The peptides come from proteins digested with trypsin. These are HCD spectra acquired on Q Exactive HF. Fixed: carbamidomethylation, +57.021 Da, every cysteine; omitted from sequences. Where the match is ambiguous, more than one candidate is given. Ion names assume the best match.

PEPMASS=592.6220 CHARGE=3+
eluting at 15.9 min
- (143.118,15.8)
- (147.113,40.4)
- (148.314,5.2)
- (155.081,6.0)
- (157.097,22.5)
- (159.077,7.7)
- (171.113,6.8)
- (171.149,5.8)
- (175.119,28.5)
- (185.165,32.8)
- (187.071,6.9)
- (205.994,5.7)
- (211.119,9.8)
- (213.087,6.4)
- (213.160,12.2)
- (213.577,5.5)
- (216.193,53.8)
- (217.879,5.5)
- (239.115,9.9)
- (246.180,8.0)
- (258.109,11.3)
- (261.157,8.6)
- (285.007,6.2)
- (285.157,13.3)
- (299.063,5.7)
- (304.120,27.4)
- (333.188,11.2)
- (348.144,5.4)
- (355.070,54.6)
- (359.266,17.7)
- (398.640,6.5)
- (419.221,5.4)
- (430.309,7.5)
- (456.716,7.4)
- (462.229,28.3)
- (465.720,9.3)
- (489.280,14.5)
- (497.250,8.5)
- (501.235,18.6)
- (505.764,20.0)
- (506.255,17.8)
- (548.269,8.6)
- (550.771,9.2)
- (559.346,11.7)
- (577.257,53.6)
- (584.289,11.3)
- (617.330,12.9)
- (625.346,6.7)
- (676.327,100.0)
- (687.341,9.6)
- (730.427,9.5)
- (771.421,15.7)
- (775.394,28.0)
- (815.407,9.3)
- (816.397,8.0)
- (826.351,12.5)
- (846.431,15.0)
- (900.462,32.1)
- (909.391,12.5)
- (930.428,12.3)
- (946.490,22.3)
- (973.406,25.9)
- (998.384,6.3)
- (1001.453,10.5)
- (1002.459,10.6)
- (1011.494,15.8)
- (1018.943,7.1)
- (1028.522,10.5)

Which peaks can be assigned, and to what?
676.327  y6
577.257  y5
175.119  y1
462.229  y4
775.394  y7
501.235  b10^2
846.431  y8
930.428  b9
258.109  internal-EGA
333.188  y3
687.341  b6
815.407  b8
465.720  b9^2
550.771  b11^2
456.716  b9-18^2

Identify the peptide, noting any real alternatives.
1. KRESGEGADAVVDEASR [99%]

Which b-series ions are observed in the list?
b6, b8, b9, b10 and b11.

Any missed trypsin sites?
It contains 2, located after K1 and R2.

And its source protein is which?
Leucine rich repeat containing 47 (LRRC47, A0AAA9TA93), residues 351 to 367.